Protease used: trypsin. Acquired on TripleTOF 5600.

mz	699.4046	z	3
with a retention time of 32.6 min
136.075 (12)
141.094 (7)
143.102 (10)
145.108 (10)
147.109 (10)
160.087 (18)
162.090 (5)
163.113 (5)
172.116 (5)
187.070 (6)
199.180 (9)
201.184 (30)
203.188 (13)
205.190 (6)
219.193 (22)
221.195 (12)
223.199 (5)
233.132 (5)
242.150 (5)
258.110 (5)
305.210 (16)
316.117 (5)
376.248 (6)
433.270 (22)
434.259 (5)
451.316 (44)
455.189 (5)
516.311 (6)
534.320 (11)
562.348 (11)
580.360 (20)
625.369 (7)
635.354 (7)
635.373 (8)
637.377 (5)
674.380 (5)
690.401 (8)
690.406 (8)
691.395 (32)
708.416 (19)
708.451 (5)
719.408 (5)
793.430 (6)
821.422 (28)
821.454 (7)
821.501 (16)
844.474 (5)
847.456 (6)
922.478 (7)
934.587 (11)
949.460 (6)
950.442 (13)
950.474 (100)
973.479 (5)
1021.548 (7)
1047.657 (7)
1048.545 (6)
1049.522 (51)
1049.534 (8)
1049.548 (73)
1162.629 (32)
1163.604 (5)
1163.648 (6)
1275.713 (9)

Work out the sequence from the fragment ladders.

Precursor m/z 699.4046, charge 3+, neutral mass 2095.192 Da.

For the y series, read from the C-terminus and start from water plus a proton (19.018):
y1 451.316: +432.298 = K(+304.21)
y2 580.360: +129.044 = E
y3 708.416: +128.056 = Q
y4 821.501: +113.085 = L/I
y5 934.587: +113.086 = L/I
y6 1047.657: +113.070 = L/I
What remains between the final y ion and the whole peptide (MH+)? 1048.54 = a gap, left open

We read the b series from the N-terminus, starting from a proton (1.007):
b1 433.270: +432.263 = Q with the terminal +304.21
b2 534.320: +101.050 = T
b3 635.373: +101.053 = T
b5 821.422: +186.049 = a gap that fits A + D, or E + G (order open)
b6 950.474: +129.052 = E
b7 1049.548: +99.074 = V
b8 1162.629: +113.081 = L/I
b9 1275.713: +113.084 = L/I

Reading, N- to C-terminus: [+304.2054]-QTT{186.049}EVLLLQEK[+304.2054] (unresolved stretches are given as masses). Each L may be isoleucine.

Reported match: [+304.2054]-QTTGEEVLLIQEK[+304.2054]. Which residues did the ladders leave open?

Gap 186.049 -> GE (186.064)
Calculated mass 2095.199 Da; observed 2095.192 Da.

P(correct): 99%
Identified fragments: {"187.070": "internal GE", "242.150": "internal IQ", "258.110": "internal QE", "305.210": "intact tag", "433.270": "b1+", "451.316": "y1+", "516.311": "b2-H2O+", "534.320": "b2+", "562.348": "y2-H2O+", "580.360": "y2+", "635.373": "b3+", "674.380": "b4-H2O+", "690.406": "y3-H2O+", "691.395": "y3-NH3+", "708.416": "y3+", "793.430": "a5+", "821.422": "b5+", "821.501": "y4+", "922.478": "a6+", "934.587": "y5+", "950.474": "b6+", "1021.548": "a7+", "1047.657": "y6+", "1049.548": "b7+", "1162.629": "b8+", "1275.713": "b9+"}